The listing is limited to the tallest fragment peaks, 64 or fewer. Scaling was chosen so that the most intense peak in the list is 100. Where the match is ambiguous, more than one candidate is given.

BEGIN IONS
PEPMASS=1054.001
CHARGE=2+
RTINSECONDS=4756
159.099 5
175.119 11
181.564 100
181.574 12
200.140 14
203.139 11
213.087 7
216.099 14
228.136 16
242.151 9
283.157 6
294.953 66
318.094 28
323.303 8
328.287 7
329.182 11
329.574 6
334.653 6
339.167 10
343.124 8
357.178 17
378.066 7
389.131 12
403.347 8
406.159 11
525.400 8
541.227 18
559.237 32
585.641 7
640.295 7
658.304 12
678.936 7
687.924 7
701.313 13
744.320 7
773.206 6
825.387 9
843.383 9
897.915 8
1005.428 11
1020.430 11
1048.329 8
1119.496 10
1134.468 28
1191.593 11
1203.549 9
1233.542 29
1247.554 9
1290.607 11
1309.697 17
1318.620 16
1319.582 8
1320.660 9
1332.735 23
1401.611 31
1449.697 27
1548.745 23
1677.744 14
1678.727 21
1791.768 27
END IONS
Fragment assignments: 203.139 is y2 | 318.094 is b3 | 357.178 is int DAK[Acetyl] | 389.131 is b4 | 406.159 is int EEF | 541.227 is b5-H2O | 559.237 is b5 | 640.295 is b6-H2O | 658.304 is b6 | 701.313 is b12++ | 1191.593 is y10 | 1320.660 is y11 | 1401.611 is b12 | 1449.697 is y12 | 1548.745 is y13 | 1677.744 is b14 | 1791.768 is b15
Possible peptides:
1. SDDAK[Acetyl]VEEAREEFENIAL | firm
Theoretical neutral mass: 2105.9753 Da
Matched intensity: 33%
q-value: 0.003
From protein: Cell wall assembly regulator SMI1 (SMI1, P32566)
Measured neutral mass: 2105.987 Da

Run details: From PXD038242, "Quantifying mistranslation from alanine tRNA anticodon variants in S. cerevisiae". Source organism: Saccharomyces cerevisiae. Bead-beating lysis, reduction/alkylation, LysC digestion (or Sulfo-NHS acetylation plus trypsin for Lys variants), C18 stage-tip desalting; C18 nanoLC 95-min gradient, Orbitrap Eclipse data-dependent HCD MS/MS. Sample conditions: material: cells; medium: medium lacking leucine and uracil. Digestion enzyme: trypsin. Which instrument and fragmentation? Orbitrap Eclipse and HCD.